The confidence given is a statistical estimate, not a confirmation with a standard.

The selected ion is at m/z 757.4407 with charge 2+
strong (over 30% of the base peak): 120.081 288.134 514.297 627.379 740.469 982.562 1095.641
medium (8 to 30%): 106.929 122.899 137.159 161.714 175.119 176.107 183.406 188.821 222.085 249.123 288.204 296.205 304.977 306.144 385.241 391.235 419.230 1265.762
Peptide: FTGLLNQILPEIR (confidence 99%)
Mods: none; Calculated mass: 1512.8664 Da; Mass error: +0.3 ppm; Intensity explained: 79%; Bonds covered: 9 of 12; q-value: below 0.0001; Source protein: Multidrug resistance ABC transporter ATP-binding/permease protein BmrA (bmrA, O06967); Location: 202-214; Species: Bacillus subtilis; Neutral mass: 1512.867 Da; Stretches of unproven order: F1-T2, N6-Q7, P10-E11
Fragment ions: y8 (982.562); y4 (514.297); imm. F (120.081); b3-H2O (288.134); y5 (627.379); y6 (740.469); y9 (1095.641); b2 (249.123); y2 (288.204); a4 (391.235); y1 (175.119); b3 (306.144); b4 (419.230); y11 (1265.762); int(TGLL) (385.241)

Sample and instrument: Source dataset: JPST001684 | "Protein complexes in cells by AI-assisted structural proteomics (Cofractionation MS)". The specimen is from Bacillus subtilis subsp. subtilis str. 168. Digestion of the proteins employed trypsin. The measurements were made on Q Exactive.